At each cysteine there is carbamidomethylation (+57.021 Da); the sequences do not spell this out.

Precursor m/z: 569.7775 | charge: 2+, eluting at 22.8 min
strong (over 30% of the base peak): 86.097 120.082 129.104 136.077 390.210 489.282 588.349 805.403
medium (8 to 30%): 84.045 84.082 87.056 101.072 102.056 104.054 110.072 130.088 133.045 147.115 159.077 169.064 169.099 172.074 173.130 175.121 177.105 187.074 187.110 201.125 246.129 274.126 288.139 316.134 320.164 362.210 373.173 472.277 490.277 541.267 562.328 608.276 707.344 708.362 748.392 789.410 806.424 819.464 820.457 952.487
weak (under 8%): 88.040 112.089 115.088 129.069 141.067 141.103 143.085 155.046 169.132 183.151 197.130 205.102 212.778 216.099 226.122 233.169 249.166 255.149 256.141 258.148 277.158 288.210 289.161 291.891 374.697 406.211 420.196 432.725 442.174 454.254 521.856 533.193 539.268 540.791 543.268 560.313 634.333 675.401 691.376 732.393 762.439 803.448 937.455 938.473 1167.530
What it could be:
1. EGFGCVVTNR: 0.99
Molecular formula: C47H75N15O16S | Calculated mass: 1137.5237 Da | Precursor mass error: +14.7 ppm | Bond coverage: 8 of 9 | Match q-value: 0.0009 | Protein: SERPINE1 mRNA-binding protein 1 (SERBP1, Q8NC51) | Location: 7-16 | Precursor neutral mass: 1137.540 Da | Residues whose order the peaks leave open: E1-G2
Peaks accounted for: [(84.045, "immonium E-H2O"), (87.056, "immonium N"), (102.056, "a1"), (112.089, "immonium R-NH3"), (120.082, "immonium F"), (133.045, "immonium C(cam)"), (159.077, "a2"), (169.064, "b2-H2O"), (175.121, "y1"), (187.074, "b2"), (289.161, "y2"), (316.134, "b3-H2O"), (374.697, "y6²⁺"), (390.210, "y3"), (489.282, "y4"), (533.193, "b5-H2O"), (588.349, "y5"), (748.392, "y6"), (805.403, "y7"), (952.487, "y8")]

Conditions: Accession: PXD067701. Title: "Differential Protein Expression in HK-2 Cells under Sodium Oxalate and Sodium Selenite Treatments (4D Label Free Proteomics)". Derived from Homo sapiens. Experimental condition: strain: HK-2; material: cells. Digestion protease: trypsin. Recorded with HCD fragmentation (instrument: Q Exactive).